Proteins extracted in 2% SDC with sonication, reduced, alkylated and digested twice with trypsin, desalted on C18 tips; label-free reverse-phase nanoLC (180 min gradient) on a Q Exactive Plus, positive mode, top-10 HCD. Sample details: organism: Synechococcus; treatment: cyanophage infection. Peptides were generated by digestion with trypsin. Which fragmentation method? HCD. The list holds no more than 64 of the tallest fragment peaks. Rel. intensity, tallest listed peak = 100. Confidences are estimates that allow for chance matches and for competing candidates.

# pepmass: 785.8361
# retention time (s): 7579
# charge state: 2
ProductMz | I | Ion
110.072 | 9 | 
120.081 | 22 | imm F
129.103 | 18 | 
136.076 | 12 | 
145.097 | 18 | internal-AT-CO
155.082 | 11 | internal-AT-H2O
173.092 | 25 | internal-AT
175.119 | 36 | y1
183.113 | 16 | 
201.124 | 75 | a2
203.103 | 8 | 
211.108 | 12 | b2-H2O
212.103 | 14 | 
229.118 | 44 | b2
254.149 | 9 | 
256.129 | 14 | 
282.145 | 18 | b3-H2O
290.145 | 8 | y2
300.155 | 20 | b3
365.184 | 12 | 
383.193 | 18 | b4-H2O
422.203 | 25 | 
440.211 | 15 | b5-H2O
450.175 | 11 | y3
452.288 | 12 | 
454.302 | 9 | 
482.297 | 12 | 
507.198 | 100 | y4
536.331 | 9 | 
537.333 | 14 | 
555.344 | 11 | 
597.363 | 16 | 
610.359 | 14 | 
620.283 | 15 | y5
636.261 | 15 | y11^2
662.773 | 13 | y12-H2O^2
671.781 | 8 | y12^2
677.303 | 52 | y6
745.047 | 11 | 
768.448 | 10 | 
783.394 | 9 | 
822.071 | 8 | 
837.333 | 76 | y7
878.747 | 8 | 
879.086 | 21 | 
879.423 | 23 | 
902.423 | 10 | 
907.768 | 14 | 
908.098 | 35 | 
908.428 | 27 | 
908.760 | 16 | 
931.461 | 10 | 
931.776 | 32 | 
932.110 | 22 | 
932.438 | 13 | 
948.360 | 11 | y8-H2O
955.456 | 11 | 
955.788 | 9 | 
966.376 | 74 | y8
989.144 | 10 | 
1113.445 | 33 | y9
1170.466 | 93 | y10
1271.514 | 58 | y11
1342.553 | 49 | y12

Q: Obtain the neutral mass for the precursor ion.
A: Mass (neutral) 1569.658 Da, computed as (m/z − 1.00728) × 2.

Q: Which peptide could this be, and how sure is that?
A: EVATGFEC(+57.02)GIGC(+57.02)DR 99%

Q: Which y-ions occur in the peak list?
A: y1, y2, y3, y4, y5, y6, y7, y8, y9, y10, y11 and y12.

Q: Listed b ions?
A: b2 and b3.